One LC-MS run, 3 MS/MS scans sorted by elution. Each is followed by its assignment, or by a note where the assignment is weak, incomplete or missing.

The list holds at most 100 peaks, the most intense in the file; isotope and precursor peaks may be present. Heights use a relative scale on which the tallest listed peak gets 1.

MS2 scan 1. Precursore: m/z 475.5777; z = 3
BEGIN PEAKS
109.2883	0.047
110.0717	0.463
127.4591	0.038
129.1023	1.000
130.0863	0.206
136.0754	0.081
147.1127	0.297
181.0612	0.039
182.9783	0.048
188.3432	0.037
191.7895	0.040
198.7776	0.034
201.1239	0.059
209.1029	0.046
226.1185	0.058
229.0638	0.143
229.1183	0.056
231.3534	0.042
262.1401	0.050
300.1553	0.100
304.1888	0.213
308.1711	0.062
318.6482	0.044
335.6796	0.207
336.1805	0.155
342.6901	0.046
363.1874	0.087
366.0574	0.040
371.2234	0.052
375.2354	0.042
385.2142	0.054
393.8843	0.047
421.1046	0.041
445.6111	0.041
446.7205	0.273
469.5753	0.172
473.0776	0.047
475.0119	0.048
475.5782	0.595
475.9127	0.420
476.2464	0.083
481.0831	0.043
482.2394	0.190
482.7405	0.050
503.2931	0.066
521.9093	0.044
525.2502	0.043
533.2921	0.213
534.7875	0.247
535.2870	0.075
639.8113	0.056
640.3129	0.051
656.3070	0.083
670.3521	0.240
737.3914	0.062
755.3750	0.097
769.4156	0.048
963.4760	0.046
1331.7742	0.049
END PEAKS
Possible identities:
1) MN(-nh3)KGELVHAVTDK [likely]
Fragment annotation:
- 147.1127: y1
- 262.1401: y2
- 363.1874: y3
- 533.2921: y5
- 670.3521: y6
- 335.6796: y6^2+
- 769.4156: y7
- 385.2142: y7^2+
- 534.7875: y10^2+
- 229.0638: b2
- 656.3070: b6
- 755.3750: b7
- 446.7205: b8^2+
- 963.4760: b9
- 482.2394: b9^2+
- 639.8113: b12^2+
- 129.1023: y1-18
- 130.0863: y1-17
- 469.5753: p-18^3+
- 475.5782: p^3+
- 201.1239: internal VT
- 209.1029: internal HA
- 226.1185: internal N(-nh3)K
- 300.1553: internal GEL
- 308.1711: internal VHA
- 110.0717: immonium H
- 336.1805: y6^2+ M+1
- 475.9127: p^3+ M+1
- 476.2464: p^3+ M+2
- 482.7405: b9^2+ M+1
- 535.2870: y10^2+ M+1
- 640.3129: b12^2+ M+1

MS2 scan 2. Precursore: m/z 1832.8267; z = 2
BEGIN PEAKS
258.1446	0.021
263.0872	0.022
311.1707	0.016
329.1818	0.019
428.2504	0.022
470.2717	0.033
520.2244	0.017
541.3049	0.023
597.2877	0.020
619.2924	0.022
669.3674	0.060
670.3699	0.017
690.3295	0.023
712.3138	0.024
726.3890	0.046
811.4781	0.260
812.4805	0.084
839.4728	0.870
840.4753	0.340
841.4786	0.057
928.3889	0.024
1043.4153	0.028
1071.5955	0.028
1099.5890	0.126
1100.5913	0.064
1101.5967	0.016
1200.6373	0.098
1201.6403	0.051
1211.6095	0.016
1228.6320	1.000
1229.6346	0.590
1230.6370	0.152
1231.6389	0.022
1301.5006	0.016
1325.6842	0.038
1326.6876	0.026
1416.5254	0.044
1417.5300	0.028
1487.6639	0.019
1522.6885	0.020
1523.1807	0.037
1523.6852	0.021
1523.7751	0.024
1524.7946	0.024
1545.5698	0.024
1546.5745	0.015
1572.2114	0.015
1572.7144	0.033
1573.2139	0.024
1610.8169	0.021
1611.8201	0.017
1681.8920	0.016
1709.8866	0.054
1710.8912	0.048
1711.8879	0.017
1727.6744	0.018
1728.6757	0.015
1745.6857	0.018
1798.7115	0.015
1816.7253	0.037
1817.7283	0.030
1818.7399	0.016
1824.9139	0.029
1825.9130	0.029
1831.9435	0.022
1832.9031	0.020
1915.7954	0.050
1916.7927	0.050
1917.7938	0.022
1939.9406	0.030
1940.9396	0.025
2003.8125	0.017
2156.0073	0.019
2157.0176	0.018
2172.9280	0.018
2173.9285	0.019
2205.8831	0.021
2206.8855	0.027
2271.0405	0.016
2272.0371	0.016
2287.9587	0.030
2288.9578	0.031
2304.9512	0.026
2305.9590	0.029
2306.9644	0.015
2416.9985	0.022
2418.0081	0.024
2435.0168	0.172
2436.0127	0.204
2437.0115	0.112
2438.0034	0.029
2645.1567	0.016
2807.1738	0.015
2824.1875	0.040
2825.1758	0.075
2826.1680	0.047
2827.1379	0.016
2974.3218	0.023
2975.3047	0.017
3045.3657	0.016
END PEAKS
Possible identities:
1) RLAEAQGIPYEPPTSVDDTDDEEDESLAVSAVDE with an M+2 precursor [near certain]
Fragment annotation:
- 263.0872: y2
- 520.2244: y5
- 619.2924: y6
- 690.3295: y7
- 2435.0168: y23
- 2824.1875: y26
- 470.2717: b4
- 541.3049: b5
- 669.3674: b6
- 726.3890: b7
- 839.4728: b8
- 1099.5890: b10
- 1228.6320: b11
- 1325.6842: b12
- 1523.7751: b14
- 1610.8169: b15
- 1709.8866: b16
- 1824.9139: b17
- 1939.9406: b18
- 2156.0073: b20
- 2271.0405: b21
- 1522.6885: b28^2+
- 1572.2114: b29^2+
- 2416.9985: y23-18
- 1211.6095: b11-17
- 811.4781: a8
- 1071.5955: a10
- 1200.6373: a11
- 1681.8920: a16
- 258.1446: internal AVS
- 329.1818: internal AVSA
- 597.2877: internal PPTSVD
- 670.3699: b6 M+1
- 812.4805: a8 M+1
- 840.4753: b8 M+1
- 841.4786: b8 M+2
- 1100.5913: b10 M+1
- 1101.5967: b10 M+2
- 1201.6403: a11 M+1
- 1229.6346: b11 M+1
- 1230.6370: b11 M+2
- 1231.6389: b11 M+3
- 1326.6876: b12 M+1
- 1523.1807: b28^2+ M+1
- 1523.6852: b28^2+ M+2
- 1572.7144: b29^2+ M+1
- 1573.2139: b29^2+ M+2
- 1611.8201: b15 M+1
- 1710.8912: b16 M+1
- 1711.8879: b16 M+2
- 1825.9130: b17 M+1
- 1940.9396: b18 M+1
- 2157.0176: b20 M+1
- 2272.0371: b21 M+1
- 2418.0081: y23-18 M+1
- 2436.0127: y23 M+1
- 2437.0115: y23 M+2
- 2438.0034: y23 M+3
- 2825.1758: y26 M+1
- 2826.1680: y26 M+2

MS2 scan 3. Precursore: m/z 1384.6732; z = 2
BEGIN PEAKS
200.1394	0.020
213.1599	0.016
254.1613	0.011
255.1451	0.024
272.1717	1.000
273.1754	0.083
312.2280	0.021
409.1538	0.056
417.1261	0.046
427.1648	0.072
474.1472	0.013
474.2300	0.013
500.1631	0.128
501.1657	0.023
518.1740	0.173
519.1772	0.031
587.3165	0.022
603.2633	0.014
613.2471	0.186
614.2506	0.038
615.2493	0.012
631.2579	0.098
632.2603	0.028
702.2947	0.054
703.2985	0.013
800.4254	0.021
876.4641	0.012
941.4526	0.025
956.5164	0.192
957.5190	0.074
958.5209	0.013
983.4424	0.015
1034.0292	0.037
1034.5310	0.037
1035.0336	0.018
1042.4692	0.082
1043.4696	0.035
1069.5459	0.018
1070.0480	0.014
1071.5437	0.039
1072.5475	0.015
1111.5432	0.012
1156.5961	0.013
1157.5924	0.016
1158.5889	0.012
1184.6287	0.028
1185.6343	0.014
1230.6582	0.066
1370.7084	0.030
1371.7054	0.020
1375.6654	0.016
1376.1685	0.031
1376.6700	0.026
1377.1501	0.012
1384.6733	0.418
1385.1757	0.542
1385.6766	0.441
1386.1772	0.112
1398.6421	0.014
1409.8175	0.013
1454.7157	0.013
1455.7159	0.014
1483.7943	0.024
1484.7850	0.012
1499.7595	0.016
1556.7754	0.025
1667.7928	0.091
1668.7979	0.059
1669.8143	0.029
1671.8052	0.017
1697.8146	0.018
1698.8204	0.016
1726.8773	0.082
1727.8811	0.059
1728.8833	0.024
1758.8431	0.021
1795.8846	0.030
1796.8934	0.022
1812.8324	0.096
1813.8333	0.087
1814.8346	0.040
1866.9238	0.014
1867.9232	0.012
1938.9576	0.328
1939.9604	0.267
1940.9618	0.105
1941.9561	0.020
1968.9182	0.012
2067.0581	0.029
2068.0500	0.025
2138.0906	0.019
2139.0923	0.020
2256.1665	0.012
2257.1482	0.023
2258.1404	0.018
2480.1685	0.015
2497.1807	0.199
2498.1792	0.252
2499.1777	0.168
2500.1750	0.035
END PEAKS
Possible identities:
1) C(pyrocam)LC(cam)TLAKPDGGELWIDGVNVLSDPR [likely]
Fragment annotation:
- 272.1717: y2
- 474.2300: y4
- 587.3165: y5
- 800.4254: y7
- 956.5164: y9
- 1071.5437: y10
- 1184.6287: y11
- 1370.7084: y12
- 1483.7943: y13
- 1726.8773: y16
- 1938.9576: y18
- 2067.0581: y19
- 1034.0292: y19^2+
- 2138.0906: y20
- 1069.5459: y20^2+
- 417.1261: b3
- 518.1740: b4
- 631.2579: b5
- 702.2947: b6
- 1042.4692: b9
- 1398.6421: b13
- 1697.8146: b15
- 1812.8324: b16
- 1968.9182: b18
- 2497.1807: b23
- 254.1613: y2-18
- 255.1451: y2-17
- 500.1631: b4-18
- 613.2471: b5-18
- 603.2633: a5
- 1669.8143: a15
- 1375.6654: p-18^2+
- 1376.1685: p-17^2+
- 1384.6733: p^2+
- 200.1394: internal AK
- 213.1599: internal VL
- 273.1754: y2 M+1
- 501.1657: b4-18 M+1
- 519.1772: b4 M+1
- 614.2506: b5-18 M+1
- 615.2493: b5-18 M+2
- 632.2603: b5 M+1
- 703.2985: b6 M+1
- 957.5190: y9 M+1
- 958.5209: y9 M+2
- 1034.5310: y19^2+ M+1
- 1035.0336: y19^2+ M+2
- 1043.4696: b9 M+1
- 1070.0480: y20^2+ M+1
- 1072.5475: y10 M+1
- 1185.6343: y11 M+1
- 1371.7054: y12 M+1
- 1376.6700: p-17^2+ M+1
- 1385.1757: p^2+ M+1
- 1385.6766: p^2+ M+2
- 1386.1772: p^2+ M+3
- 1484.7850: y13 M+1
- 1698.8204: b15 M+1
- 1727.8811: y16 M+1
- 1728.8833: y16 M+2
- 1813.8333: b16 M+1
- 1814.8346: b16 M+2
- 1939.9604: y18 M+1
- 1940.9618: y18 M+2
- 1941.9561: y18 M+3
- 2068.0500: y19 M+1
- 2139.0923: y20 M+1
- 2498.1792: b23 M+1
- 2499.1777: b23 M+2
- 2500.1750: b23 M+3

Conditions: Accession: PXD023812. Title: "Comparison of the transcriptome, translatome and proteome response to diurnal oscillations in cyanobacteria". The sample was sourced from Synechocystis sp. PCC 6803 substr. GT-I. The sample: strain: PCC 6803 substrain GT-I; material: cells; medium: BG-11; setting: turbidostat photobioreactor, artificial day-night light regime, 7% CO2. For digestion, trypsin was used. Instrument: Q Exactive HF, HCD.